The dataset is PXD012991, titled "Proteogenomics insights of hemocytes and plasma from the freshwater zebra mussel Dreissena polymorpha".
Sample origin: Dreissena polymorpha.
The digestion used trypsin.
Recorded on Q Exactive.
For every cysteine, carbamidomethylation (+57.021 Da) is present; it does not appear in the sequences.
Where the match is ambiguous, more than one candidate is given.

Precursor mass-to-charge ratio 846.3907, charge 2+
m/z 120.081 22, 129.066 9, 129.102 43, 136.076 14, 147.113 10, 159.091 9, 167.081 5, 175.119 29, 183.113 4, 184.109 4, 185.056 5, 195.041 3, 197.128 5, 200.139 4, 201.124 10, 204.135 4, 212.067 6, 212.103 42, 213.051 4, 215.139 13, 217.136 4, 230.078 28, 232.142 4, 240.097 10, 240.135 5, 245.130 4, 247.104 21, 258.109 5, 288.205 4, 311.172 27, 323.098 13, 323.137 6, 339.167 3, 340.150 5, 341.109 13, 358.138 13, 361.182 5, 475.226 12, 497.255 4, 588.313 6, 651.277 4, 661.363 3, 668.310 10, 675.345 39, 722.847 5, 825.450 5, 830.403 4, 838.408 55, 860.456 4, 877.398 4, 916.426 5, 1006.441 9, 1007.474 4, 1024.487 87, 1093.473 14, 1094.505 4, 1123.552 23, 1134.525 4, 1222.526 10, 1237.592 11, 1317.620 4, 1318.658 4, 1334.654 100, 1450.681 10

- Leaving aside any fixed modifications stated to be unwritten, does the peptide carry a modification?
  None.

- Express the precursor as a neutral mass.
  1690.767 Da, which is the difference m/z − 1.00728 multiplied by 2.

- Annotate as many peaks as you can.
  m/z 175.119: y1 +R
m/z 361.182: y3 +GE
m/z 475.226: y4 +N
m/z 588.313: y5 +L
m/z 675.345: y6 +S
m/z 838.408: y7 +Y
m/z 1024.487: y8 +W
m/z 1123.552: y9 +V
m/z 1237.592: y10 +N
m/z 1334.654: y11 +P
m/z 230.078: b2 +DN
m/z 358.138: b3 +Q
m/z 668.310: b6 +PNV
m/z 1007.474: y8-NH3
m/z 1317.620: y11-NH3
m/z 722.847: y12-H2O²⁺
m/z 212.067: b2-H2O
m/z 213.051: b2-NH3
m/z 341.109: b3-NH3
m/z 651.277: b6-NH3
m/z 183.113: int. SL-H2O
m/z 184.109: int. PN-CO
m/z 201.124: int. SL
m/z 212.103: int. PN
m/z 311.172: int. PNV
m/z 497.255: int. PNVW
m/z 136.076: imm Y
m/z 159.091: imm W

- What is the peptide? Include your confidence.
  1. DNQPNVWYSLNGER - 0.99

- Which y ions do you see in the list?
  y1, y3, y4, y5, y6, y7, y8, y9, y10 and y11.

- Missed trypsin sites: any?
  No, none.